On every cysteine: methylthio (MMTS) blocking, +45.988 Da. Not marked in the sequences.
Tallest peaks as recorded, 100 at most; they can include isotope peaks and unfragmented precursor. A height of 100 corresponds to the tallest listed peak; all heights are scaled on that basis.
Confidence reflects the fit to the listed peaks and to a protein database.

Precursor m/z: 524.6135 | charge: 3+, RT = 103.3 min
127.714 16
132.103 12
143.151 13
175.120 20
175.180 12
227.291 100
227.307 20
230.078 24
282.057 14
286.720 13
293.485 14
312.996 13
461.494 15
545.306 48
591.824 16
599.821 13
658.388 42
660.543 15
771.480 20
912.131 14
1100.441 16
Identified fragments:
y1 +R 175.120
y4 +QEI 545.306
y5 +L 658.388
y6 +L 771.480
b2 +DN 230.078
Proposed peptide: DNITEEVLLQEIR - probable
PTMs: none | Formula: C67H114N18O25 | Matched intensity: 33% | Stretches of unproven order: D1-N2, I3-V7, Q10-I12

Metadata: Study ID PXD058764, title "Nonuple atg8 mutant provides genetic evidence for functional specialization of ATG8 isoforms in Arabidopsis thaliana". The sample derives from Arabidopsis thaliana. Sample details: strain: Col-0; material: seedlings, 7-day-old; extract: streptavidin pull-down of biotinylated proteins, on-bead trypsin digest. Digestion enzyme: trypsin. Precursors were fragmented using HCD; instrument: Orbitrap Exploris 480.